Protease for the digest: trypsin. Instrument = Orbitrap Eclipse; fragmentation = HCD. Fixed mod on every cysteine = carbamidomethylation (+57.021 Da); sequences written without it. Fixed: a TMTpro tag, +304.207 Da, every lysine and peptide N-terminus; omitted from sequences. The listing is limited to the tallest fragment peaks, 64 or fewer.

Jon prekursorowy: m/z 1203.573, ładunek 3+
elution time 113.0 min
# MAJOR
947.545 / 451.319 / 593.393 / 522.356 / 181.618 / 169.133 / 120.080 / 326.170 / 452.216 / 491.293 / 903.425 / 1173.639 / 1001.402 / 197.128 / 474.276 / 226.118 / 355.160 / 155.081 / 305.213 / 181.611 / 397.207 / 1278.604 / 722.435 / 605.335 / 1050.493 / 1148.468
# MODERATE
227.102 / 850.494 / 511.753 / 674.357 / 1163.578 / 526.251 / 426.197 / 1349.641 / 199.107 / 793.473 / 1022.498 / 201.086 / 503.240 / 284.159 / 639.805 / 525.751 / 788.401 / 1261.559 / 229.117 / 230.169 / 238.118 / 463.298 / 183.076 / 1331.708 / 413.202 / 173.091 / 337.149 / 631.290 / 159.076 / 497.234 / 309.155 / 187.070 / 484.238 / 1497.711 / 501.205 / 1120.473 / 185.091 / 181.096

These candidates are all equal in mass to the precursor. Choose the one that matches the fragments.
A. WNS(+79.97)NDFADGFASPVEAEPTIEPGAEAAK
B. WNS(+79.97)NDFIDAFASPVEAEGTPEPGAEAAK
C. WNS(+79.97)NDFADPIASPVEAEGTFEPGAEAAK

The answer is B.

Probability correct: 99%
Matched peaks: y1+ = 451.32; y2+ = 522.36; y3+ = 593.39; y4+ = 722.44; y5+ = 793.47; y6+ = 850.49; y7+ = 947.55; y7++ = 474.28; y9+ = 1173.64; y11+ = 1331.71; b1+ = 491.29; b2+ = 605.34; b5+ = 1001.40; b6+ = 1148.47; b7+ = 1261.56; b3-H3PO4+ = 674.36; b4-H3PO4+ = 788.40; b5-H3PO4+ = 903.43; b6-H3PO4+ = 1050.49; b7-H3PO4+ = 1163.58; b8-H3PO4+ = 1278.60; b9-H3PO4+ = 1349.64; a1+ = 463.30; a6+ = 1120.47; int. PG = 155.08; int. AS = 159.08; int. PV-CO = 169.13; int. EA-CO = 173.09; int. TP-H2O = 181.10; int. EA-H2O = 183.08; int. SP = 185.09; int. DA = 187.07; int. PV = 197.13; int. TP = 199.11; int. EA = 201.09; int. PGA = 226.12; int. PE = 227.10; int. ID = 229.12; int. SPV = 284.16; int. PVE = 326.17; int. EPGA = 355.16; int. PVEA = 397.21; int. SPVE = 413.20; int. PGAEA = 426.20; int. PEPGA = 452.22; int. PGAEAA = 497.23; int. PVEAE = 526.25; imm(F) = 120.08; cleaved tag = 305.21